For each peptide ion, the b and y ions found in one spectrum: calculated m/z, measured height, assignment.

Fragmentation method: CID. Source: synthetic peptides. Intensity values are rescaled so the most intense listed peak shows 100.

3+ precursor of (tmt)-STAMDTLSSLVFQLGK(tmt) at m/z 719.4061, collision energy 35
376.276|26 = y1; 411.258|3 = y5^2; 433.297|100 = y2; 489.287|2 = b3; 546.381|22 = y3; 604.366|5 = y9^2;
620.328|3 = b4; 660.908|2 = y10^2; 674.440|10 = y4; 821.508|16 = y5; 836.402|3 = b6; 920.577|5 = y6;
949.486|9 = b7; 1036.518|2 = b8; 1236.634|5 = b10; 1335.703|5 = b11; 1482.771|2 = b12

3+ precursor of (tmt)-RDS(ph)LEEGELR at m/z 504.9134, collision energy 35
175.119|11 = y1; 193.639|2 = b1^2; 237.637|1 = y4^2; 251.153|19 = b2^2; 288.203|58 = y2; 334.652|8 = b3^2;
366.680|2 = y6^2; 386.271|4 = b1; 391.194|2 = b4^2; 417.246|3 = y3; 423.222|3 = y7^2; 455.715|44 = b5^2;
474.267|36 = y4; 520.237|19 = b6^2; 548.747|8 = b7^2; 564.234|62 = y9^2; 603.310|22 = y5; 613.269|100 = b8^2;
668.297|3 = b3; 669.811|11 = b9^2; 732.352|11 = y6; 781.381|1 = b4; 845.436|8 = y7; 1012.435|3 = y8

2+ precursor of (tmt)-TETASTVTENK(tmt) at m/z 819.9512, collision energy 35
331.218|18 = b1; 376.276|24 = y1; 460.260|53 = b2; 490.319|68 = y2; 561.308|43 = b3; 619.361|30 = y3;
632.345|47 = b4; 719.377|39 = b5; 720.409|100 = y4; 919.493|38 = b7; 920.525|49 = y6; 1007.557|65 = y7;
1020.541|21 = b8; 1078.594|41 = y8; 1149.584|32 = b9; 1179.642|53 = y9; 1263.627|17 = b10; 1308.684|24 = y10